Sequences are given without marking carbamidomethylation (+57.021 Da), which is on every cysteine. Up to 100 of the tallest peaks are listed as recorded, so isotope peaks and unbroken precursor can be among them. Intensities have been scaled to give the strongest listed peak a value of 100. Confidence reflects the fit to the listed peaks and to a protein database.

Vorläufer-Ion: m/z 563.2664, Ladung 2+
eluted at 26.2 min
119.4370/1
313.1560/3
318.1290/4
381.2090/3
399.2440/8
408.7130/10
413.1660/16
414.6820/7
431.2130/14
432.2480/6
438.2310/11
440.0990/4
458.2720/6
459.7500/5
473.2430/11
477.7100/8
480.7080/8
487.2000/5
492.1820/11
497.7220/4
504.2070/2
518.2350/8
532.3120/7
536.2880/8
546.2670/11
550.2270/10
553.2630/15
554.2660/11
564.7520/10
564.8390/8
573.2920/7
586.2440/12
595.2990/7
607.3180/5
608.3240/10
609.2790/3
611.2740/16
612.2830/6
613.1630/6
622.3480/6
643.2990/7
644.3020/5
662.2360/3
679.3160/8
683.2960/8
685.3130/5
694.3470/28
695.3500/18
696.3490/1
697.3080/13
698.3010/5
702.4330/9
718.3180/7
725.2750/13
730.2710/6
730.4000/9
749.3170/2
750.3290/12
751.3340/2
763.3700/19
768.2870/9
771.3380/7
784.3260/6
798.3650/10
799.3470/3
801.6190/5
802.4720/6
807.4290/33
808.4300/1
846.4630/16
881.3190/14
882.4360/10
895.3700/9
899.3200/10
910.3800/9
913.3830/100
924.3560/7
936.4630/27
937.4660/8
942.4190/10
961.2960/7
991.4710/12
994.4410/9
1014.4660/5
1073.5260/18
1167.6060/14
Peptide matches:
  LVDTSGDGFSK, 0.99
PTMs: none; Formula: C48H76N12O19; Monoisotopic mass: 1124.5350 Da; Mass error: -14.8 ppm; Share of listed intensity explained: 23%; Backbone bonds with an ion: 6 of 10; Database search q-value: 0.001; Measured neutral mass: 1124.518 Da; Residues the ladder does not order: L1-V2, S5-G6, F9-K11
Matched peaks:
- y3, 381.2090
- y4, 438.2310
- y10-H2O²⁺, 497.7220
- y5, 553.2630
- y5+i, 554.2660
- b6, 573.2920
- y7-H2O, 679.3160
- y7, 697.3080
- y8, 798.3650
- y9-H2O, 895.3700
- y9, 913.3830
- y10-H2O, 994.4410

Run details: Digest: trypsin. Acquired on timsTOF Pro.